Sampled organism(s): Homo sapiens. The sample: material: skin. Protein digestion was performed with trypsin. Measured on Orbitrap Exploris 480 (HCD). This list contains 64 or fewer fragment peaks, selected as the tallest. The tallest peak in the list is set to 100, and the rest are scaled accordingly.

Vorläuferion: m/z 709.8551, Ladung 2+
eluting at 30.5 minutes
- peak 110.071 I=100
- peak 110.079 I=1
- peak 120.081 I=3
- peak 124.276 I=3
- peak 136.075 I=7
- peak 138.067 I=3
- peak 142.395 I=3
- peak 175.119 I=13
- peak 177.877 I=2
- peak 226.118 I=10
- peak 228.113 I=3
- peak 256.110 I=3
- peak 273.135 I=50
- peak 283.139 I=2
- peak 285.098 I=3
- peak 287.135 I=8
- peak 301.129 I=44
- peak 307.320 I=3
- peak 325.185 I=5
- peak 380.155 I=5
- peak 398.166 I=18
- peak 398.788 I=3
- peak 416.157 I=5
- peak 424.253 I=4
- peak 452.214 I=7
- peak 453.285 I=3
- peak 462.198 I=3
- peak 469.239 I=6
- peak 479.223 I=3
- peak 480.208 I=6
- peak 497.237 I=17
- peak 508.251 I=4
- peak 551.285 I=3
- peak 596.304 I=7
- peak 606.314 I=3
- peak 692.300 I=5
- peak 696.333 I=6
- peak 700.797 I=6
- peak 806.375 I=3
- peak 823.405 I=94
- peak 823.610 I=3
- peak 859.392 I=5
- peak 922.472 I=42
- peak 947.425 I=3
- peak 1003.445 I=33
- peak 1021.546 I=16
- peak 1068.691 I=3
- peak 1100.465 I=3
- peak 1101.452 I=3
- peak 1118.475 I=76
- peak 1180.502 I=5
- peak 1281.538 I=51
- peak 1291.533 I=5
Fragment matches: 175.119 (y1) | 823.405 (y7) | 922.472 (y8) | 1021.546 (y9) | 398.166 (b4) | 497.237 (b5) | 596.304 (b6) | 287.135 (y2-17) | 806.375 (y7-17) | 380.155 (b4-18) | 479.223 (b5-18) | 480.208 (b5-17) | 469.239 (a5) | 226.118 (internal PQ) | 283.139 (internal GPQ) | 325.185 (internal PQV) | 424.253 (internal PQVV) | 110.071 (imm(H))
Best hit: DGPQVVPVEGHER, good, 90%
Molecular formula: C60H95N19O21; Mass error: +0.5 ppm; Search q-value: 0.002; Residues whose order the peaks leave open: D1-Q4, P7-E12
Looks chimeric with: HYDGSYSTFGER [z=2] - 301.129 (b2) | 416.157 (b3) | 508.251 (y4) | 696.333 (y6) | 859.392 (y7) | 1003.445 (y9) | 1118.475 (y10) | 1281.538 (y11)